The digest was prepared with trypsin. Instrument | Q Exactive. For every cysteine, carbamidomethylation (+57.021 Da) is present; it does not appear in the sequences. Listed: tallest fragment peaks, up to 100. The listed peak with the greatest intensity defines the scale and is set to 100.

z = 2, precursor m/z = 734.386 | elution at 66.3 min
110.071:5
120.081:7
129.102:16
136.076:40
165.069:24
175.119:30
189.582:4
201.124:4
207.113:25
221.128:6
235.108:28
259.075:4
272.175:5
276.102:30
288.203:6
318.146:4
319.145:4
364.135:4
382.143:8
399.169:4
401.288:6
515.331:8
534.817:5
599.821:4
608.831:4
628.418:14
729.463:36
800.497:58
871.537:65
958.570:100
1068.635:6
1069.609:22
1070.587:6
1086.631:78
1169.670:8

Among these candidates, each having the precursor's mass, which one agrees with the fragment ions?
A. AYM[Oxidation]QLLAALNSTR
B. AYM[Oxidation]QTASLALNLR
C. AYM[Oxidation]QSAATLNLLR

Chosen: C (AYM[Oxidation]QSAATLNLLR). Ion types: b and y; matched: 5 for A, 7 for B and 12 for C.

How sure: high
Explained peaks: 175.119: y1 | 288.203: y2 | 401.288: y3 | 515.331: y4 | 628.418: y5 | 729.463: y6 | 800.497: y7 | 871.537: y8 | 958.570: y9 | 1086.631: y10 | 235.108: b2 | 382.143: b3 | 1069.609: y10-NH3 | 534.817: y10-H2O²⁺ | 1169.670: y11-CH4SO | 318.146: b3-CH4SO | 364.135: b3-H2O | 207.113: a2 | 276.102: M[Oxidation]Q internal | 136.076: imm. Y